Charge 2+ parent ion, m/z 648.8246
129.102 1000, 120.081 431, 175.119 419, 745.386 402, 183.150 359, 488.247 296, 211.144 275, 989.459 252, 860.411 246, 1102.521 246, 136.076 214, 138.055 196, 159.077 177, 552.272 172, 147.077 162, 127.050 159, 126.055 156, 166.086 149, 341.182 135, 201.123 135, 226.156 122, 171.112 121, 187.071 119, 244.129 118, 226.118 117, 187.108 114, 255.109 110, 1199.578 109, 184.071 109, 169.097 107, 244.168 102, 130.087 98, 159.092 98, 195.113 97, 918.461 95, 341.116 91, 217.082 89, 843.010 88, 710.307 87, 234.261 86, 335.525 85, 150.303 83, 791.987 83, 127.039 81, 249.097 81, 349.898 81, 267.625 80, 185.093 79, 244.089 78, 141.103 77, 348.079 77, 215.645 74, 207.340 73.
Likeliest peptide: PPLEDGTVPSER
Estimated probability: 99%
Elemental formula: C55H89N15O21
Monoisotopic mass: 1295.6357 Da
Mass error: -0.8 ppm
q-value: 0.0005
Precursor neutral mass: 1295.635 Da
Order taken from the database: G6-V8, P9-E11
Peaks accounted for:
- 175.12: y1 +R
- 488.25: y4 +PSE
- 745.39: y7 +GTV
- 860.41: y8 +D
- 989.46: y9 +E
- 1199.58: y11 +PL
- 195.11: b2 +PP
- 552.27: b5 +LED

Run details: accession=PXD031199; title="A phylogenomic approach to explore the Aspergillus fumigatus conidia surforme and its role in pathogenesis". Proteins were proteolysed with trypsin. Acquired on Q Exactive HF.